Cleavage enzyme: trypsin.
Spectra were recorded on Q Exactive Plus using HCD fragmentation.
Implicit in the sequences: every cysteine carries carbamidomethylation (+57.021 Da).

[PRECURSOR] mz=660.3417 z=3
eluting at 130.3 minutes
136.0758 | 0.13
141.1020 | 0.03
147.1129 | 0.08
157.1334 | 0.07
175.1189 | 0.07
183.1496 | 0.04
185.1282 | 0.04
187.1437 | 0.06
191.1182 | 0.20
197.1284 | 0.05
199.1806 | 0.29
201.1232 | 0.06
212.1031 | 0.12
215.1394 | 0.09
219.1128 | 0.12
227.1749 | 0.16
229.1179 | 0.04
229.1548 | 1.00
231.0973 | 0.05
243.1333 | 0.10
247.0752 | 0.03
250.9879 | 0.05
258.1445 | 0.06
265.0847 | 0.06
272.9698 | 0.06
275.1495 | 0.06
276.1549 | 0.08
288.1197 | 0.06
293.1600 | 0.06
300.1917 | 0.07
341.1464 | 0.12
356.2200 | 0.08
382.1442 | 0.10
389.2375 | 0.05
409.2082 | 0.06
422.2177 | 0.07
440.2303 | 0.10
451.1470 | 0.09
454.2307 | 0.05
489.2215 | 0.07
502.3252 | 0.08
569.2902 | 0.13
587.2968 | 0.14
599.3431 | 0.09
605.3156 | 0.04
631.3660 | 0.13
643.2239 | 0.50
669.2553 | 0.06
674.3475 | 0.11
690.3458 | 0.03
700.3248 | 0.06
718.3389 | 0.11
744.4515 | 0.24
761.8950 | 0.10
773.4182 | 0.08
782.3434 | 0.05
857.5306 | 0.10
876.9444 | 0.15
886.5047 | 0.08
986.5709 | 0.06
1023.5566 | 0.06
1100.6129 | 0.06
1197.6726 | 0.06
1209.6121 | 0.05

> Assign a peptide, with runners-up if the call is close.
AFM(diox)TADLPNELIELLEK
Match probability: 0.90

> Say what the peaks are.
147.1129 is y1; 276.1549 is y2; 389.2375 is y3; 502.3252 is y4; 631.3660 is y5; 744.4515 is y6; 857.5306 is y7; 986.5709 is y8; 1100.6129 is y9; 1197.6726 is y10; 599.3431 is y10²⁺; 219.1128 is b2; 382.1442 is b3; 669.2553 is b6; 782.3434 is b7; 258.1445 is y2-H2O; 191.1182 is a2; 288.1197 is int TAD; 341.1464 is int PNE; 356.2200 is int ELI; 451.1470 is int M(diox)TAD; 454.2307 is int LPNE